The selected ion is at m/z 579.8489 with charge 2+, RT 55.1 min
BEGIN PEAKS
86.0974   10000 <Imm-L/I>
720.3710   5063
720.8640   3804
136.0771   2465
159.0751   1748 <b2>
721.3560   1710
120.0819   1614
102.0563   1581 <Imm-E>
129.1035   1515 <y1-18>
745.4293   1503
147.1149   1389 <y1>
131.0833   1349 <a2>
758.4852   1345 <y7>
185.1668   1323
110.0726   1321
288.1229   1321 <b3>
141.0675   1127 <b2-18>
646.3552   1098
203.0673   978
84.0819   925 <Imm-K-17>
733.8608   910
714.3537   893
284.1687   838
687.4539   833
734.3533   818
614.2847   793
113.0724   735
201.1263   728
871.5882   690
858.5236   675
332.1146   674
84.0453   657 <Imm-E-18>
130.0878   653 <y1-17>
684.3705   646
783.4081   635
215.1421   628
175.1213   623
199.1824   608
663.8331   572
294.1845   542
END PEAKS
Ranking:
#1 SAELALNVITK | about even, 55%
#2 another sequence or form | about even, 45%
Measured neutral mass: 1157.683 Da

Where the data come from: Sample source (organism): Homo sapiens. Urea lysis, FASP trypsin digestion; nanoLC (EASY nLC 1200, 30 cm C18, 150 min gradient) on Q Exactive HF-X, data-dependent acquisition, HCD top 60. Sample conditions: strain: HK-2; material: cells. Protease used: trypsin. Fragment ions were generated by HCD.